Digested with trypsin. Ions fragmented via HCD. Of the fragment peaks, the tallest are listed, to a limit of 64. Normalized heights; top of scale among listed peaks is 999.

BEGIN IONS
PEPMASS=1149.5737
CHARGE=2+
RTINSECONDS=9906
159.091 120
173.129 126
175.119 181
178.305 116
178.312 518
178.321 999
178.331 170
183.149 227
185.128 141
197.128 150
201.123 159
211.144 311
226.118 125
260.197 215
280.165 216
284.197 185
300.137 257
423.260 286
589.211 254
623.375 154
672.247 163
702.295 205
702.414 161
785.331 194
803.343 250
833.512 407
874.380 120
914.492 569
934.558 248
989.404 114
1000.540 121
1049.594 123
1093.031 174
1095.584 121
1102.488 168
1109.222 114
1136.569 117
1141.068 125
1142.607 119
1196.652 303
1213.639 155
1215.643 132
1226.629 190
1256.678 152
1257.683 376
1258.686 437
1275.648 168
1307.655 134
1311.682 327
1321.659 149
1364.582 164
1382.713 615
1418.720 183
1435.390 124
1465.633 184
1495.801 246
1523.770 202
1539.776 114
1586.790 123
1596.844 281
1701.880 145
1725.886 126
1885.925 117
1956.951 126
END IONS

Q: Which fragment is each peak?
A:
  260.20 y2
  423.26 y3
  623.38 y5
  833.51 y7
  934.56 y8
  1049.59 y9
  1196.65 y10
  1311.68 y11
  1382.71 y12
  1495.80 y13
  1596.84 y14
  1725.89 y15
  1885.93 y16
  1956.95 y17
  1093.03 y19²⁺
  211.14 b2
  702.30 b6
  803.34 b7
  1102.49 b10
  1364.58 b12
  1465.63 b13
  785.33 b7-H2O
  183.15 a2
  1141.07 parent-NH3²⁺
  173.13 internal LS-CO
  185.13 internal LA
  201.12 internal LS
  300.14 internal PMA
  589.21 internal PMAC[Carbamidomethyl]E

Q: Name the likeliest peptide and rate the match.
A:
- IPMAC[Carbamidomethyl]ETLADFDTPLSIYLK, very strong

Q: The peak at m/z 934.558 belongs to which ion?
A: The peak at m/z 934.558 comes from y8, that is, the last 8 residues (TPLSIYLK), charge 1+.